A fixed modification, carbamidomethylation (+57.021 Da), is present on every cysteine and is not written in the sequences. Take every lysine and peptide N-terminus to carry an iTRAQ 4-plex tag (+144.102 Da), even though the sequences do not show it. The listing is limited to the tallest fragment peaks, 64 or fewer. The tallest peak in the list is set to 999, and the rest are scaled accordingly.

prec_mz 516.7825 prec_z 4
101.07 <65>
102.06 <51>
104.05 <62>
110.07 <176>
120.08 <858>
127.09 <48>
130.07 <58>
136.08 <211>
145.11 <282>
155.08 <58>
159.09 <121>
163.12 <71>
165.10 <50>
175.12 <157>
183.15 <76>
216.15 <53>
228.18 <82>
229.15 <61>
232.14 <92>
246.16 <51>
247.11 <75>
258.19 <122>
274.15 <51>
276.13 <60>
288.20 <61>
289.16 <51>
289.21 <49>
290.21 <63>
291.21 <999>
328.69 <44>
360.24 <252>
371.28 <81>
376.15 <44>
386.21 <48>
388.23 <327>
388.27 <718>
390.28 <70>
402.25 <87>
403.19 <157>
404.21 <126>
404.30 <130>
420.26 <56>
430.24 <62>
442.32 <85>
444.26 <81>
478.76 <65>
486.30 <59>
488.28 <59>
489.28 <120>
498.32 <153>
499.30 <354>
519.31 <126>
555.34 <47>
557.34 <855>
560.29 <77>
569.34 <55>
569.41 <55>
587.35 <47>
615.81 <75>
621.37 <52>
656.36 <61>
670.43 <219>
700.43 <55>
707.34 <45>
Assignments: y(1)+ 291.21, y(2)+ 388.27, y(3)+ 519.31, y(4)+ 656.36, y(4)++ 328.69, y(7)++ 478.76, y(8)++ 560.29, b(1)+ 258.19, b(2)+ 371.28, b(3)+ 442.32, b(4)+ 557.34, b(5)+ 670.43, y(9)-NH3++ 615.81, internal-FQ 276.13, imm. Q 101.07, imm. M 104.05, imm. H 110.07, imm. F 120.08, imm. Y 136.08, intact tag 145.11
Best candidate: IIADIFQYTAQHMPK
Reliability: confident, 99%
PTMs: only the fixed ones
Elemental formula: C90[13C]6H150N22[15N]2O24S
Calculated mass: 2063.1118 Da
Explained intensity: 57%
Source protein: Methylmalonyl-CoA mutase, mitochondrial (Mmut, P16332)
Location: 239-253
Organism: Mus musculus

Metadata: Origin (species): Mus musculus. Sample details: material: sperm; itraq mix: Cmtm4 knockout and wild type. Enzymatic digestion was performed using trypsin. The spectra were recorded on Q Exactive.